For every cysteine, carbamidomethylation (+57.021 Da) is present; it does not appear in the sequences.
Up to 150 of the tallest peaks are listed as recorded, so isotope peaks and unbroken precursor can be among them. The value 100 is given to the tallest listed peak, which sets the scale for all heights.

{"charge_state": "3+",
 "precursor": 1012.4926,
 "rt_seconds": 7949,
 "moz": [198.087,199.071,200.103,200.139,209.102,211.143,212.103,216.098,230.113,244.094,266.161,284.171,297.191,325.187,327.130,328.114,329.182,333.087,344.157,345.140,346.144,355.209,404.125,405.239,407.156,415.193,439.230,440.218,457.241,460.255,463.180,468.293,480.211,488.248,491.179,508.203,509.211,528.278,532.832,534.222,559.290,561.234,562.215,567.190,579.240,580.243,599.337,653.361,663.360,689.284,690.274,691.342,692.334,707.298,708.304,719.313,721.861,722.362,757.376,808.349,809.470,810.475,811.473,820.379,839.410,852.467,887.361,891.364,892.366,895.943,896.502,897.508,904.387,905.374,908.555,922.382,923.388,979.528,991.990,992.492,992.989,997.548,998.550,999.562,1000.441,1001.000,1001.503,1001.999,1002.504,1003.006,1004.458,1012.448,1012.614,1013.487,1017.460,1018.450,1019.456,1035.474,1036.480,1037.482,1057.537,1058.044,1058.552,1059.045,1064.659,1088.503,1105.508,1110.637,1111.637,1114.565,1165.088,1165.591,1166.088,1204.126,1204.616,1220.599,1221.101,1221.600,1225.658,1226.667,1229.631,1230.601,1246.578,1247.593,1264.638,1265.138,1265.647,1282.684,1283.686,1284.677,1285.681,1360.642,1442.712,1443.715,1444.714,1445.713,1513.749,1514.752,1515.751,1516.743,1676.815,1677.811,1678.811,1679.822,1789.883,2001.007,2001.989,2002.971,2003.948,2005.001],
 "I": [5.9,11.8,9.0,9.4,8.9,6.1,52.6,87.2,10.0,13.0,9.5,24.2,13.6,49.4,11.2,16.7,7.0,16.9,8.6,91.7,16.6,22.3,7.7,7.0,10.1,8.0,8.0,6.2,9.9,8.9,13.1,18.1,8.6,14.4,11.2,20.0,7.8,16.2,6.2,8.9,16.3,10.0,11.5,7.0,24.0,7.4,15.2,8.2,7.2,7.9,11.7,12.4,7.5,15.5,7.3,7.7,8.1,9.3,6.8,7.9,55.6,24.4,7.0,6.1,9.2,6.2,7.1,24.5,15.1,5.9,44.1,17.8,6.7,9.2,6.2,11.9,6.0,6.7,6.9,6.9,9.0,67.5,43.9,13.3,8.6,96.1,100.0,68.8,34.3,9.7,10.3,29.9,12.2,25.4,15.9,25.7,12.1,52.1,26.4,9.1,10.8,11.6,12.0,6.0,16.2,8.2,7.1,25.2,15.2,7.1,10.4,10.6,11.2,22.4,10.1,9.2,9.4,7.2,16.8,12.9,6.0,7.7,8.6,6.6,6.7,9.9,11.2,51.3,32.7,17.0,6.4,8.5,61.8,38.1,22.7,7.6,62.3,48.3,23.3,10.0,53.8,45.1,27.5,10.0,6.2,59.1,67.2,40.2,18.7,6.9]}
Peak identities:
284.171  y2
355.209  y3
468.293  y4
599.337  y5
809.470  y7
405.239  y7 2+
896.502  y8
997.548  y9
1110.637  y10
1225.658  y11
1282.684  y12
1442.712  y13
721.861  y13 2+
1513.749  y14
757.376  y14 2+
1676.815  y15
1789.883  y16
2001.007  y18
1001.000  y18 2+
1057.537  y19 2+
1114.565  y20 2+
1165.088  y21 2+
1264.638  y23 2+
216.098  b2
345.140  b3
508.203  b4
579.240  b5
707.298  b6
808.349  b7
922.382  b8
1035.474  b9
1246.578  b11
266.161  y2-H2O
991.990  y18-H2O 2+
1220.599  y22-NH3 2+
198.087  b2-H2O
199.071  b2-NH3
327.130  b3-H2O
328.114  b3-NH3
491.179  b4-NH3
561.234  b5-H2O
562.215  b5-NH3
689.284  b6-H2O
690.274  b6-NH3
904.387  b8-H2O
1017.460  b9-H2O
1018.450  b9-NH3
480.211  a4
200.103  AQ internal
209.102  AH internal
211.143  IP internal
212.103  PN internal
230.113  QT internal
244.094  NE internal
325.187  NIP internal
329.182  TNI internal
333.087  CGD internal
344.157  QTN internal
404.125  ACGD internal
407.156  NEY internal
415.193  AQTN internal
439.230  NIPN internal
457.241  QTNI internal
488.248  PNIY internal
559.290  PNIYA internal
663.360  PLMLAH internal
719.313  PNIYAC internal
346.144  b3 iso1
509.211  b4 iso1
580.243  b5 iso1
708.304  b6 iso1
722.362  y13 2+ iso1
810.475  y7 iso1
811.473  y7 iso2
897.508  y8 iso1
923.388  b8 iso1
992.492  y18-H2O 2+ iso1
992.989  y18-H2O 2+ iso2
998.550  y9 iso1
1001.503  y18 2+ iso1
1001.999  y18 2+ iso2
1002.504  y18 2+ iso3
1019.456  b9-NH3 iso1
1036.480  b9 iso1
1037.482  b9 iso2
1058.044  y19 2+ iso1
1058.552  y19 2+ iso2
1111.637  y10 iso1
1165.591  y21 2+ iso1
1166.088  y21 2+ iso2
1221.101  y22-NH3 2+ iso1
1221.600  y22-NH3 2+ iso2
1226.667  y11 iso1
1265.138  y23 2+ iso1
1265.647  y23 2+ iso2
1283.686  y12 iso1
1443.715  y13 iso1
1444.714  y13 iso2
1445.713  y13 iso3
1514.752  y14 iso1
1515.751  y14 iso2
1516.743  y14 iso3
1677.811  y15 iso1
1678.811  y15 iso2
1679.822  y15 iso3
Best hit: TNEYAQTNIPNIYACGDITSPLMLAHK
Probability: 0.99
Not ruled out: none found
Mods: only the fixed ones
Calculated mass: 3034.4528 Da
Precursor error: +1.0 ppm
Intensity explained: 80%
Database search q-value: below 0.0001
Protein match: Dihydrolipoyl dehydrogenase (lpdA, O66945)
Protein positions: 291-317
Species: Aquifex aeolicus
Order taken from the database: T1-N2, P10-N11, P21-L22, H26-K27

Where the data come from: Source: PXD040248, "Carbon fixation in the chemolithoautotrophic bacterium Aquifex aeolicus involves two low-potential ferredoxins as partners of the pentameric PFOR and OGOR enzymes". The material is from Aquifex aeolicus. Sample conditions: strain: VF5; material: cells; medium: SME mineral medium with thiosulfate under H2/CO2; time: late exponential phase; extract: total protein extract (5% SDS), S-Trap digestion. For digestion, trypsin was used. Measured on Q Exactive (HCD).